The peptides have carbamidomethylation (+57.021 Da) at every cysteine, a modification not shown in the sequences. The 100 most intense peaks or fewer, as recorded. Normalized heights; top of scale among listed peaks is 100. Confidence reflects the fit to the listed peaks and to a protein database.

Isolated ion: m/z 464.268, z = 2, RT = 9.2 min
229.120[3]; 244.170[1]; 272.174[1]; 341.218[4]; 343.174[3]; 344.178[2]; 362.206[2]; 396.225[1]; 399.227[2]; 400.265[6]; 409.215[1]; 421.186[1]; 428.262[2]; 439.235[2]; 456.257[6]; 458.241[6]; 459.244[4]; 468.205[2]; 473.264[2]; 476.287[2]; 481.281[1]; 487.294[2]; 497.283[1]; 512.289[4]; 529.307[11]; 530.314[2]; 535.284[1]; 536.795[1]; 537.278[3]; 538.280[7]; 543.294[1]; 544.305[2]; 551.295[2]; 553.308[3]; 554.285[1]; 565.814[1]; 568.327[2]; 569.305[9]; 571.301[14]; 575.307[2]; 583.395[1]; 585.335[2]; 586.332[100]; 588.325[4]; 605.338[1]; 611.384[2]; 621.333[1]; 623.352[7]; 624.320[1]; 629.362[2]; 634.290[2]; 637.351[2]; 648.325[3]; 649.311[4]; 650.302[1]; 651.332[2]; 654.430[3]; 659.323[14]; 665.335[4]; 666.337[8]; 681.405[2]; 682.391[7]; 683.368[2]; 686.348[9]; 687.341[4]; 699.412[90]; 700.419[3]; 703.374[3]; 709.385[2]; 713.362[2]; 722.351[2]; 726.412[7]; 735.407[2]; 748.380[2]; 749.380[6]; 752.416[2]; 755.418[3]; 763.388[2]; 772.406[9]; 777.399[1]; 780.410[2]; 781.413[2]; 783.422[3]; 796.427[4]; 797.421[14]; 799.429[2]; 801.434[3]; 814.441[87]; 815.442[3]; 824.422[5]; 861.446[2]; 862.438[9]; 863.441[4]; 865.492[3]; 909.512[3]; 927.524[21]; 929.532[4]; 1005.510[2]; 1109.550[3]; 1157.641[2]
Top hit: LDLGERPK (almost certain, 99%)
Modifications: none; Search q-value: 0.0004; Protein match: Cilia- and flagella-associated protein 418 (Cfap418, Q3UJP5); Location: 24-31; Protein's organism: Mus musculus; Observed mass: 926.521 Da
Matched peaks: [(229.120, "b2"), (244.170, "y2"), (343.174, "internal-GER"), (399.227, "b4"), (400.265, "y3"), (456.257, "internal-LGER"), (512.289, "y4-NH3"), (529.307, "y4"), (530.314, "y4 isotope"), (568.327, "y5-H2O"), (569.305, "y5-NH3"), (586.332, "y5"), (681.405, "y6-H2O"), (682.391, "y6-NH3"), (699.412, "y6"), (700.419, "y6 isotope"), (796.427, "y7-H2O"), (797.421, "y7-NH3"), (814.441, "y7"), (815.442, "y7 isotope"), (927.524, "precursor")]

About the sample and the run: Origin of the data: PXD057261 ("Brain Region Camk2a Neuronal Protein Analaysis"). Species: Mus musculus. Protease: trypsin. The mass spectrometer used for acquisition was timsTOF Pro.